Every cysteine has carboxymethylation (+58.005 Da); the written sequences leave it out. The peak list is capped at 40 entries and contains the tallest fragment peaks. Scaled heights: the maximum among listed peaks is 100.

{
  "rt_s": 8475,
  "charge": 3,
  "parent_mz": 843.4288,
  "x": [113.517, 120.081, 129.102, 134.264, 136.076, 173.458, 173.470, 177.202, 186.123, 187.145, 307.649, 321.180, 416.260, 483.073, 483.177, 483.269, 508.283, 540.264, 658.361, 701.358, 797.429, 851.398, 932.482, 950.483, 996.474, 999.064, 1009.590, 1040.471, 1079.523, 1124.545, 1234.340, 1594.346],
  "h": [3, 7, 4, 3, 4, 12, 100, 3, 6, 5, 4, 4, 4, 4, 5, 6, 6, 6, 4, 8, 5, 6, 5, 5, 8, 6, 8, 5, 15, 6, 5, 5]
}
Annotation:
y4: 508.283
y8: 996.474
y9 +Q: 1124.545
y16++: 932.482
b9: 851.398
b10 +V: 950.483
b11 +E: 1079.523
b11++: 540.264
y1-H2O: 129.102
Leading candidate: LHAGATNEGVEIVLQCLDVM[+15.9949]LTK
Posterior probability: 0.90
Other candidates: none found
PTMs: oxidation on M20 | Formula: C108H182N28O37S2 | Mass error: -0.6 ppm | Backbone bonds with an ion: 7 of 22 | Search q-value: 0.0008 | Organism: Homo sapiens | Observed mass: 2527.265 Da | Stretches of unproven order: L1-N7, E8-G9, I12-L14, C16-V19, M20-K23

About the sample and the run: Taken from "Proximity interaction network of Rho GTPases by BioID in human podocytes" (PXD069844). The sample originates from Homo sapiens. Digest: trypsin. Instrument: Orbitrap Fusion.